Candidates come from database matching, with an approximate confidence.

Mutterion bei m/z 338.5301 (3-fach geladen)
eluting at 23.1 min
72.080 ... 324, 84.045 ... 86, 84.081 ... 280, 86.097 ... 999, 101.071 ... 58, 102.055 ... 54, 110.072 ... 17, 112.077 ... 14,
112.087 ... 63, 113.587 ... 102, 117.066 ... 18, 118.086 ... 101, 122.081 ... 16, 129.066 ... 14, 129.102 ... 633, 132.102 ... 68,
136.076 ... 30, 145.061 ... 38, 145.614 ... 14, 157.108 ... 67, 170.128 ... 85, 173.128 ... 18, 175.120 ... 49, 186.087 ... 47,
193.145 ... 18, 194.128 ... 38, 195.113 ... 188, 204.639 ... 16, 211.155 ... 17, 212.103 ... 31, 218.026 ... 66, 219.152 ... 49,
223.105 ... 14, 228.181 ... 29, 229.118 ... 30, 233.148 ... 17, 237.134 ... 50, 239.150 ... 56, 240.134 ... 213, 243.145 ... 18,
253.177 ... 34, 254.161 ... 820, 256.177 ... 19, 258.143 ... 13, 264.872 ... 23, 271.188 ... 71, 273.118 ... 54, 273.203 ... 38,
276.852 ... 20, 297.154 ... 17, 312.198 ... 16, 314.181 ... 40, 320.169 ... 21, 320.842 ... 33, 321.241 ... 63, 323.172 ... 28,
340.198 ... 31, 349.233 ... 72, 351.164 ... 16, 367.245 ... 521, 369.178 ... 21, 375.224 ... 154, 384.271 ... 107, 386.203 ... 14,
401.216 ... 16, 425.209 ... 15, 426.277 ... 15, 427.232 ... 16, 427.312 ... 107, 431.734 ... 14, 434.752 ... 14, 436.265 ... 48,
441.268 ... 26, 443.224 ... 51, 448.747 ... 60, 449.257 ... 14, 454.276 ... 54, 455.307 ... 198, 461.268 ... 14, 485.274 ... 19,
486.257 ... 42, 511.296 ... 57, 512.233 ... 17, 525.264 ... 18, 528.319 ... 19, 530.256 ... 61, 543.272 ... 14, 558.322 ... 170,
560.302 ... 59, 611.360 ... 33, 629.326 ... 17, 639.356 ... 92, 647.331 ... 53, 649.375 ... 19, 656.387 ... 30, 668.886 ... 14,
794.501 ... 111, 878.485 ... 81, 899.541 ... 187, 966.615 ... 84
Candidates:
- RPISGQKEV	99%
Modifications: none
Molecular formula: C43H76N14O14
Calculated mass: 1012.5665 Da
Precursor mass error: +1.9 ppm
Share of listed intensity explained: 59%
Cleavages seen: 6 of 8
Protein match: Stromal cell-derived factor 2 (SDF2, Q99470)
Location: 168-176
Neutral mass: 1012.568 Da
Residues whose order the peaks leave open: R1-P2, K7-E8
Marked peaks:
L/I immonium 86.10
b2 254.16
b3 367.25
V immonium 72.08
K-NH3 immonium 84.08
internal KE-H2O 240.13
y3 375.22
y1 118.09
b6 639.36
E-H2O immonium 84.05
b8-H2O 878.49
b3-H2O 349.23
R-NH3 immonium 112.09
b8^2+ 448.75
y5 560.30
Q immonium 101.07
b5 511.30
internal SGQ 273.12
b4 454.28
E immonium 102.06
y6 647.33
internal GQKE 443.22
b2-NH3 237.13
b3-H2O^2+ 175.12
b4-H2O 436.27
internal GQ 186.09
y4-NH3 486.26
internal GQK 314.18
internal SG 145.06
a6 611.36
y2-H2O 229.12
y4-H2O 485.27
internal SG-CO 117.07
y6-H2O 629.33
internal SGQK 401.22
internal QKE 386.20
y5-NH3 543.27
internal KE 258.14
Probable second peptide in the scan: RVKAPNKSL, 3+, precursor 338.21. Ions: y1 132.10, b2 256.18, b3 384.27, b4 455.31, y4 461.27, y5 558.32, b7 794.50

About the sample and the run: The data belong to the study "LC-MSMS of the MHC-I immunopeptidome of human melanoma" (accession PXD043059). Material from Homo sapiens was analysed. Sample conditions: extract: MHC class I immunoprecipitated peptides. No protease digestion was performed before the peptides were measured. Spectrometer: orbitrap.